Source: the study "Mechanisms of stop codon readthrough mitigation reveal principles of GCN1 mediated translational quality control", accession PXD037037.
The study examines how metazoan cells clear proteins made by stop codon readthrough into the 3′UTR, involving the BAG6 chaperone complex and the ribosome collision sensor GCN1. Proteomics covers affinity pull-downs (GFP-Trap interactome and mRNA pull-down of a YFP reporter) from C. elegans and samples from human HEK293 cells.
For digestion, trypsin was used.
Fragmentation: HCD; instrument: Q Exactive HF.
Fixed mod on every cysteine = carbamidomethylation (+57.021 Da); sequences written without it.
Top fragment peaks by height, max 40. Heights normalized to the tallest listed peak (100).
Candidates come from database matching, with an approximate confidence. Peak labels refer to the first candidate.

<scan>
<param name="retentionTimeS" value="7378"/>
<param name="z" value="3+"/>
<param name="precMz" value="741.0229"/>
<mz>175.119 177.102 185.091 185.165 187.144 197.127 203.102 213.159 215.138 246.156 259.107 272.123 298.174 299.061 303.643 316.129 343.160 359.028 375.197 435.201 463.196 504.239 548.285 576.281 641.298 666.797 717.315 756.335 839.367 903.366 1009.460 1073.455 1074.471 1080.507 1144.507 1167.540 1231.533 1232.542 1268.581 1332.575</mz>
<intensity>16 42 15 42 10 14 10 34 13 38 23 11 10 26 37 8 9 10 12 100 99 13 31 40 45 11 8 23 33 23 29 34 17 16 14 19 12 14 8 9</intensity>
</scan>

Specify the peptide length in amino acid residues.
It contains 20 residues.

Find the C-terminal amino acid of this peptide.
R = arginine.

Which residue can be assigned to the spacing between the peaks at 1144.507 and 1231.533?
The distance between the peaks is 87.026, which fits the residue mass of serine (S), 87.032.

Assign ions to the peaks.
175.119 [y1+], 246.156 [y2+], 375.197 [y3+], 504.239 [y4+], 641.298 [y5+], 756.335 [y6+], 903.366 [y7+], 1073.455 [y9+], 1144.507 [y10+], 1231.533 [y11+], 1332.575 [y12+], 666.797 [y12++], 717.315 [y13++], 259.107 [b2+], 316.129 [b3+], 463.196 [b4+], 576.281 [b5+], 839.367 [y7-CH4SO+], 1080.507 [y10-CH4SO+], 1167.540 [y11-CH4SO+], 1268.581 [y12-CH4SO+], 435.201 [a4+], 548.285 [a5+], 185.091 [internal TT-H2O], 185.165 [internal IV-CO], 187.144 [internal LT-CO], 197.127 [internal LT-H2O], 203.102 [internal TT], 213.159 [internal IV], 215.138 [internal LT], 1232.542 [y11+ 13C]

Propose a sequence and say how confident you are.
[-17.0265]-QFGFIVLTTSAGIM[+15.9949]DHEEAR (high)

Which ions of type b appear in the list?
b2, b3, b4 and b5.

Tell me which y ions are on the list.
y1, y2, y3, y4, y5, y6, y7, y9, y10, y11, y12 and y13.

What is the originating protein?
Small ribosomal subunit protein uS8 (RPS15A, P62244, Homo sapiens), residues 98 to 117.

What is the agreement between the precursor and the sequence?
The calculated m/z is 741.0246, so the error is -2.4 ppm.